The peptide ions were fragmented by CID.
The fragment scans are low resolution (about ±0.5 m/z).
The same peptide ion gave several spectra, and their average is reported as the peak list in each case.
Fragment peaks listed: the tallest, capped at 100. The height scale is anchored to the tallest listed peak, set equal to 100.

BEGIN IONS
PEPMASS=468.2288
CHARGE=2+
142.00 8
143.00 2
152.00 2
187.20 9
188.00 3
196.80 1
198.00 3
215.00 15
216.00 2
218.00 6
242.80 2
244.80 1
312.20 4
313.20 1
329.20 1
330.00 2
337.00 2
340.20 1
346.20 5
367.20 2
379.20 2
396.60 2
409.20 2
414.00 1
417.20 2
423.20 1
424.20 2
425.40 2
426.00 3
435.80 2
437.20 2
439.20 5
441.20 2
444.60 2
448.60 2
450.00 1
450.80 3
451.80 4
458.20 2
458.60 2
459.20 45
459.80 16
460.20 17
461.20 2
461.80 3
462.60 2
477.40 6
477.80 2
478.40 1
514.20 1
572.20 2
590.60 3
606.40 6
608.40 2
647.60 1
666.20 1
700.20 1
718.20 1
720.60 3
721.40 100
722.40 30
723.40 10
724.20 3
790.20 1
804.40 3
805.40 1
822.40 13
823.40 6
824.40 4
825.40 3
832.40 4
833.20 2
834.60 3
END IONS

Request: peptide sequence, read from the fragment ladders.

Given a precursor m/z of 468.2288 and a charge of 2+, the neutral mass equals 934.443 Da.

y-ion ladder, read starting at the C-terminus, from H2O plus a proton (19.018):
y2 218.00: +198.98 = a gap that may be A + K/Q (this step gives no order)
y3 346.20: +128.20 = K/Q
y4 477.40: +131.20 = M
y5 606.40: +129.00 = E
y6 721.40: +115.00 = D
y7 822.40: +101.00 = T
Spacing between the final y ion and MH+: 113.05 = L/I

Combined: LTDEM(K/Q)<198.98>. These steps give only the mass of each gap. L = Leu or Ile.

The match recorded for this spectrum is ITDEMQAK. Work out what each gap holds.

- AK: calculated 199.132, observed 198.98
Whole peptide: calculated 934.443 Da, measured 934.443.

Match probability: 0.99
What each peak is: 187.20 a2, 215.00 b2, 218.00 y2, 312.20 b3-H2O, 346.20 y3, 477.40 y4, 606.40 y5, 721.40 y6, 722.40 y6 iso1, 804.40 y7-H2O, 822.40 y7, 823.40 y7 iso1